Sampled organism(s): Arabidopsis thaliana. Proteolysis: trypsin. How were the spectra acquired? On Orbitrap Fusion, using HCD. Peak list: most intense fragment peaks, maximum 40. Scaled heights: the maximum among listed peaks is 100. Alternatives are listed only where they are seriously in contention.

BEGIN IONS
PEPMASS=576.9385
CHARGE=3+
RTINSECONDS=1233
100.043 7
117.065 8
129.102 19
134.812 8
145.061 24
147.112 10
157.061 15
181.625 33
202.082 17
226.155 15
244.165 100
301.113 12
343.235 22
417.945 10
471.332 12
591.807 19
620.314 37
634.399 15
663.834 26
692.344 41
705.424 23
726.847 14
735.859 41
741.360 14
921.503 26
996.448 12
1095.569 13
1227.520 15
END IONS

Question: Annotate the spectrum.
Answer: 147.112: y1 +K, 244.165: y2 +P, 343.235: y3 +V, 471.332: y4 +K, 634.399: y5 +Y, 705.424: y6 +A, 921.503: y8 +SE, 1095.569: y10 +SS, 591.807: y11++ +S, 620.314: y12++ +G, 663.834: y13++ +S, 692.344: y14++ +G, 735.859: y15++ +S, 145.061: b2 +GS, 129.102: y1-H2O, 226.155: y2-H2O, 726.847: y15-H2O++, 117.065: a2, 202.082: internal-SN

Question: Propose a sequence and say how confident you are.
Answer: {"GSNSGSGSSSSEAYKVPK": "very strong, 99%"}

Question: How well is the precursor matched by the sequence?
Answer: The m/z should be 576.9394 in theory, so the error is -1.5 ppm.

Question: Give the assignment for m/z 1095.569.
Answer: The signal at m/z 1095.569 is annotated y10: the last 10 residues (SSSEAYKVPK), charge 1+.

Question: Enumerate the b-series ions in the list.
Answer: b2.

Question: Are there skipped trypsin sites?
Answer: Missed after K15; count 1.